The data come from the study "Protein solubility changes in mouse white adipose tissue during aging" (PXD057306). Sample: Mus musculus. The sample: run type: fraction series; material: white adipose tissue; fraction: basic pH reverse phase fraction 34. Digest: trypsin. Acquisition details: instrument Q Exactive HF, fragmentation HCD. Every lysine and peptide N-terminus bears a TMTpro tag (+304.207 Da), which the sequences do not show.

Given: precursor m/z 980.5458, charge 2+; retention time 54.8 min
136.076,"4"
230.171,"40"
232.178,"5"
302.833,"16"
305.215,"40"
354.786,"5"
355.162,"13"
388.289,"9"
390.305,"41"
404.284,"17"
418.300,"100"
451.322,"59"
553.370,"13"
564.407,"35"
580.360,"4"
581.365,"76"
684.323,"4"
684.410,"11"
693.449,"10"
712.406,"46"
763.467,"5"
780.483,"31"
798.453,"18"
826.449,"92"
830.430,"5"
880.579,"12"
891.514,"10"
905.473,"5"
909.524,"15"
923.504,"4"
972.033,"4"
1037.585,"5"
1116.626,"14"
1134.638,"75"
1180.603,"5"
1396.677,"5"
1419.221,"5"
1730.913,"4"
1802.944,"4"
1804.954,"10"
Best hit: LYMNPGAESELK (prob. 99%)
Monoisotopic mass: 1959.0632 Da
Error: +7.0 ppm
Bonds covered: 10 of 11
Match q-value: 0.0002
From protein: Intermembrane lipid transfer protein VPS13C (Vps13c, Q8BX70)
Protein positions: 305-316
Matched peaks: 136.08 Imm-Y; 305.22 tag ion; 355.16 PGAE internal; 390.31 a1; 418.30 b1; 451.32 y1; 553.37 a2; 564.41 y2; 581.37 b2; 684.41 a3; 693.45 y3; 712.41 b3; 780.48 y4; 798.45 a4; 826.45 b4; 891.51 y5-H2O; 909.52 y5; 923.50 b5; 972.03 precursor-NH3++; 1037.59 y7; 1116.63 y8-H2O; 1134.64 y8; 1180.60 b8; 1396.68 b10